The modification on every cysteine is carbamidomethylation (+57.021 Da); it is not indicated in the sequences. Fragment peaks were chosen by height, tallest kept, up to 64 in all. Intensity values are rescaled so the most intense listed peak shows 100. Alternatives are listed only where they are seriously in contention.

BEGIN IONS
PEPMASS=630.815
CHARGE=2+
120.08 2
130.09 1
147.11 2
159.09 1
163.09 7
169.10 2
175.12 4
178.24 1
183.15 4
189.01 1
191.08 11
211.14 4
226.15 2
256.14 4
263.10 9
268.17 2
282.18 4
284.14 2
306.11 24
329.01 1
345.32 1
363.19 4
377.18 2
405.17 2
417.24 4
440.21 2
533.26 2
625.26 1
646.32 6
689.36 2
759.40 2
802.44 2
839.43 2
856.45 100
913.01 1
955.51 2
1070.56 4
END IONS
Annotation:
120.08,immonium F
163.09,a1
175.12,y1
183.15,int(PI-CO)
191.08,b1
211.14,int(PI)
306.11,b2
377.18,a3
405.17,b3
417.24,y3
440.21,int(PIND)
646.32,y5
759.40,y6
839.43,y7-NH3
856.45,y7
955.51,y8
1070.56,y9
Putative peptide: (carb)-FDVPINDIER
Conf.: 85%
Modifications: carbamylation on the N-terminus
Theoretical neutral mass: 1259.6146 Da
Matched intensity: 80%
Bond coverage: 7 of 9
Measured neutral mass: 1259.615 Da

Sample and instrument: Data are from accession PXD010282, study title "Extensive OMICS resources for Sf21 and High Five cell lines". Species listed for the study: Spodoptera frugiperda and Trichoplusia ni. Sample conditions: strain: High Five; material: cells; extract: tryptic peptides, high pH reversed-phase prefractionated; method: MaxQuant Andromeda peak list, HCD FTMS. The digesting enzyme was trypsin. Peaks come from MaxQuant's processed lists, in which most multiply charged fragments are given as 1+.